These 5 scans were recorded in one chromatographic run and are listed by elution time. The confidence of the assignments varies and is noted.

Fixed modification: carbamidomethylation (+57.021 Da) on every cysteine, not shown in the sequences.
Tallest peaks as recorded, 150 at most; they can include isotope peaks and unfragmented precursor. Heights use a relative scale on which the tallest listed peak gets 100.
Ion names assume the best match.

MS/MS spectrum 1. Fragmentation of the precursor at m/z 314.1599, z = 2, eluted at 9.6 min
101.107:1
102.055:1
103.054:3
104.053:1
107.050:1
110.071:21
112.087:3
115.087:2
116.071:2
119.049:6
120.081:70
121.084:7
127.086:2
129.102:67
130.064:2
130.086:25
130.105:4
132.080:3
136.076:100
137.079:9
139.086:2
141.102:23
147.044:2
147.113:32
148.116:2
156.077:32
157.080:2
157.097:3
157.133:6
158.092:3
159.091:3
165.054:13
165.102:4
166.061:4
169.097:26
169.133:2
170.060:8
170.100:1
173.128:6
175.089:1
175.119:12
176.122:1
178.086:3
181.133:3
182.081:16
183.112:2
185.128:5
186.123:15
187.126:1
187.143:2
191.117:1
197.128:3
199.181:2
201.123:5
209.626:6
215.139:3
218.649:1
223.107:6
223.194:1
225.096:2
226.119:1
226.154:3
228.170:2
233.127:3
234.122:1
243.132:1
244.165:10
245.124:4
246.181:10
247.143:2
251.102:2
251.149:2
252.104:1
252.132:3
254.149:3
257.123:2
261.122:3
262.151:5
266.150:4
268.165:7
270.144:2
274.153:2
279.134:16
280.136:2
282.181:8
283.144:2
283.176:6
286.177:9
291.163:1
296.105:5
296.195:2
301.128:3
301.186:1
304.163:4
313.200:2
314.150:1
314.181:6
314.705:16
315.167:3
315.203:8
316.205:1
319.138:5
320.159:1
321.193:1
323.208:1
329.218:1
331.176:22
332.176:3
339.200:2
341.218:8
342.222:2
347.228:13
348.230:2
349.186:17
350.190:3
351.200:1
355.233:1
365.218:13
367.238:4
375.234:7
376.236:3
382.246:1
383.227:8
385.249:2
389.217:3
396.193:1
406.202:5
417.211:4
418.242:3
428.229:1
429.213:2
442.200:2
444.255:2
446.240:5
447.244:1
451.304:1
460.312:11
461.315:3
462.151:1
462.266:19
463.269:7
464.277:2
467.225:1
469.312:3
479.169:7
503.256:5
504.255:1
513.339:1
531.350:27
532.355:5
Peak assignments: none
Peptide: no reliable match
Measured neutral mass: 626.305 Da

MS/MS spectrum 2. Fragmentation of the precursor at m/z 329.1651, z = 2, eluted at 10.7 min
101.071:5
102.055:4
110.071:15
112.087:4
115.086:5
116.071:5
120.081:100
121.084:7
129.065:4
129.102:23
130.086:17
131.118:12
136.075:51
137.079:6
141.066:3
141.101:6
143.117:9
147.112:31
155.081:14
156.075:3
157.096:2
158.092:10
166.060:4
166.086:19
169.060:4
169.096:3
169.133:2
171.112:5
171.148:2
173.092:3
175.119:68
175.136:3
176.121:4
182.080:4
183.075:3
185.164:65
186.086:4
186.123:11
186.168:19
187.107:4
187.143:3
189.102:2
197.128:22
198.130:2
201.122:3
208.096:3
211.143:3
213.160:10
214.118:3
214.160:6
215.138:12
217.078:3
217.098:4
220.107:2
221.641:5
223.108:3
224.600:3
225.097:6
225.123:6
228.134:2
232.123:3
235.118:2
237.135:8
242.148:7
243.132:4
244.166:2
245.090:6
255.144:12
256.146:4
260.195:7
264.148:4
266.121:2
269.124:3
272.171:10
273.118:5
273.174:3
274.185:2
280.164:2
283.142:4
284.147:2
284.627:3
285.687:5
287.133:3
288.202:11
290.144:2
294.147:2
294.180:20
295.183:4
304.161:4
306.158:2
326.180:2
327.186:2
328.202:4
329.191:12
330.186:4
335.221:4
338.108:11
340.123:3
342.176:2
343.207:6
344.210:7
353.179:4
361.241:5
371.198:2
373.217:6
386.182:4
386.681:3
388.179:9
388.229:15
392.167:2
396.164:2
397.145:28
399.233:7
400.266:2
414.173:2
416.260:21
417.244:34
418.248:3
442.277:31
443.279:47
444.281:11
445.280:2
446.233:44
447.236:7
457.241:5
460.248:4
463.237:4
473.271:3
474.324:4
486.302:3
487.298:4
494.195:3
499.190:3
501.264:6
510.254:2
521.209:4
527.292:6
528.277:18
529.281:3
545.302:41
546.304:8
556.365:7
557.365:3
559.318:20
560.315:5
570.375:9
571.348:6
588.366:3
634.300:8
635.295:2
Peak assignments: none
Peptide: unknown
Measured neutral mass: 656.316 Da

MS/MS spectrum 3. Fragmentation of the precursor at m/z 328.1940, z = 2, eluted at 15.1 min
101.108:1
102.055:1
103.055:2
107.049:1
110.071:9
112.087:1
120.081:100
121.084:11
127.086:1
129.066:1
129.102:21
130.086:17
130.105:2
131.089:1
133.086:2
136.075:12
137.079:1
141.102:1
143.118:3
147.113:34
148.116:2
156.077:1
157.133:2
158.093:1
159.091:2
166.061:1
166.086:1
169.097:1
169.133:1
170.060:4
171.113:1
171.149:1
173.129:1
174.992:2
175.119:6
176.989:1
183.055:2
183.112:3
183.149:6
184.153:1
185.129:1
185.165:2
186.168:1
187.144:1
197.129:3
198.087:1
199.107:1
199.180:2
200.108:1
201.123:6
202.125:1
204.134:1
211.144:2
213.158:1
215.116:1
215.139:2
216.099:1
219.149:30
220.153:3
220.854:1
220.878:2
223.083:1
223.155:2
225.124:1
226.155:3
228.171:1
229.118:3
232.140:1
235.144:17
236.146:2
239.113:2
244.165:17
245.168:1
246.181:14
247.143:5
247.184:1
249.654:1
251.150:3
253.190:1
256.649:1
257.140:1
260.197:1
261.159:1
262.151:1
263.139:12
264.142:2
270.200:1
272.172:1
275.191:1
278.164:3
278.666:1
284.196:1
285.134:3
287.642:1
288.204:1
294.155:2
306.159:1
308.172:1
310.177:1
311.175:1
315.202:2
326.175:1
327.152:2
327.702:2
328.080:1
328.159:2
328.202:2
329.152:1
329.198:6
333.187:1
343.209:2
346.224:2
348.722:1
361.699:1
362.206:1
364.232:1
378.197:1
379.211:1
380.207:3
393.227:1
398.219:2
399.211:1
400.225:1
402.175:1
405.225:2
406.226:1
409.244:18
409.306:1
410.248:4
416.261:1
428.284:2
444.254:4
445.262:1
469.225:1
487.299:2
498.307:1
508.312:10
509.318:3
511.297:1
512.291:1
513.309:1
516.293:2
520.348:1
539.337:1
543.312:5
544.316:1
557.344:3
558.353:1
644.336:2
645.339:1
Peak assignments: none
Peptide: unknown
Measured neutral mass: 654.373 Da

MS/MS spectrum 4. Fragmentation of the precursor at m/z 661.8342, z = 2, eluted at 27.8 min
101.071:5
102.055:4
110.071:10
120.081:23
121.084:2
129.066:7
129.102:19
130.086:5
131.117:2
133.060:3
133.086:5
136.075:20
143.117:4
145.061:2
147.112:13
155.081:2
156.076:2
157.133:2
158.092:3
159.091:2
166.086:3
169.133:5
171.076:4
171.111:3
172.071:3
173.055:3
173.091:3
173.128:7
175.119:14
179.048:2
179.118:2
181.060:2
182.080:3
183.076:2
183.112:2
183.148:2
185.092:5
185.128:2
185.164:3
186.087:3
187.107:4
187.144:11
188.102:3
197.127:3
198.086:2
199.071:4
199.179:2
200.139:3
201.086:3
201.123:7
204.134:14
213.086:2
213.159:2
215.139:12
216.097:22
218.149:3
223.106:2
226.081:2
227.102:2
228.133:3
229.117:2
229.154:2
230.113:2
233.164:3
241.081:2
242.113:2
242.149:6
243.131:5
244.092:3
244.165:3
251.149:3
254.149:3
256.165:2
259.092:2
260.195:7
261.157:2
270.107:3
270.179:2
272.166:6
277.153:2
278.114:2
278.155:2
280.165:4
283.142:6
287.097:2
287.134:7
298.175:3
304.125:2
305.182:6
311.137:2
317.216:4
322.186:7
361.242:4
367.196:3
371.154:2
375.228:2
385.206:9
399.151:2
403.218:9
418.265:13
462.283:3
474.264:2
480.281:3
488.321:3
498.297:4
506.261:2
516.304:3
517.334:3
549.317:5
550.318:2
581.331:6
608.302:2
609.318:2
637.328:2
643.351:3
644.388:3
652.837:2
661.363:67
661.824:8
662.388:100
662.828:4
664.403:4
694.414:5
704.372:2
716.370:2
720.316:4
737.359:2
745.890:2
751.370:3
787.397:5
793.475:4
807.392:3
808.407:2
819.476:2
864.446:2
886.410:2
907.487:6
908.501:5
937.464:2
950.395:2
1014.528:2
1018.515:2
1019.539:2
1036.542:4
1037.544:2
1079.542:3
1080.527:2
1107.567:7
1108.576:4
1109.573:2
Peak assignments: none
Peptide: unknown
Measured neutral mass: 1321.654 Da
Several fragments fit a peptide of similar m/z: LENTLNYGLER, 2+, precursor 661.34. Ions: y1 175.119, y4 474.264, y5 637.328, y6 751.370, b9 1018.515, y9 1079.542

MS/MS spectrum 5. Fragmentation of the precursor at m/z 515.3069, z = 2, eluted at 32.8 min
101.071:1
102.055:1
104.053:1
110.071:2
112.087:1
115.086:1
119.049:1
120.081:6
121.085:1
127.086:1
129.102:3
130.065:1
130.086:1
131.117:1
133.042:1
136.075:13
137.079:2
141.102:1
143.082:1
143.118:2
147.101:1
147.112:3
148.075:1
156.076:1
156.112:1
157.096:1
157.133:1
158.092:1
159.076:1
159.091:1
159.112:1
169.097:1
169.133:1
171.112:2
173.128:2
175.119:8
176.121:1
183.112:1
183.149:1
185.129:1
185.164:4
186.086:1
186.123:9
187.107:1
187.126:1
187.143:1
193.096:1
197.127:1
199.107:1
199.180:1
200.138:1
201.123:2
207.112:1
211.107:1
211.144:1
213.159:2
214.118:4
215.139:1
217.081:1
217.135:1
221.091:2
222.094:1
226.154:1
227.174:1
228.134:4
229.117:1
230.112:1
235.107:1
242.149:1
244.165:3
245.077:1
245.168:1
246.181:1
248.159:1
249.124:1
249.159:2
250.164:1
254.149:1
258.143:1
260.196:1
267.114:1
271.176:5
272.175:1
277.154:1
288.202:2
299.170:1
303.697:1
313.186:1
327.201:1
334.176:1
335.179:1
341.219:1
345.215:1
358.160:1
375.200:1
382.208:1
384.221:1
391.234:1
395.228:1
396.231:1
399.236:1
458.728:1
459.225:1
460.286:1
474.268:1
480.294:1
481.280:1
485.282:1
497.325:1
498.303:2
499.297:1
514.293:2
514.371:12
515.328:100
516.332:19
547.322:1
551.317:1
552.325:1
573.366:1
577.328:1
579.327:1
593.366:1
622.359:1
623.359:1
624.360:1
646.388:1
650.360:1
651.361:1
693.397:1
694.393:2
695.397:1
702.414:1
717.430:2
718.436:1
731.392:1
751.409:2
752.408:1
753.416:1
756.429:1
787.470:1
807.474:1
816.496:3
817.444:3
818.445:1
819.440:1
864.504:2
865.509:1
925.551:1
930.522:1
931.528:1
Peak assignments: imm(F) 120.081, imm(F) M+1 121.085, y1-H2O 129.102, y1-NH3 130.086, y1 147.112, a2 186.123, a2 M+1 187.126, b2 214.118, y2-H2O 226.154, int. AVG 228.134, y2 244.165, y2 M+1 245.168, b3 313.186, int. VAVG 327.201, b4 384.221, y3 391.234, y5 547.322, b7-NH3 622.359, y6 646.388, y7 717.430, y7 M+1 718.436, y8 816.496
Peptide: NVVAVGVFPK
How sure: 0.90
Elemental formula: C49H80N12O12; Measured neutral mass: 1028.599 Da

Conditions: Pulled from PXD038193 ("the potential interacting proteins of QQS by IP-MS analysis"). The sample comes from Arabidopsis thaliana. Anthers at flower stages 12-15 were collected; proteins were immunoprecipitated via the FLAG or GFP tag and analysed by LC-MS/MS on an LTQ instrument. Experimental condition: material: anthers; time: flower stage 12-15; genotype: QQS overexpression (35S:QQS-Flag); extract: anti-FLAG immunoprecipitation. The digestion used trypsin. How were the spectra acquired? On LTQ, using HCD.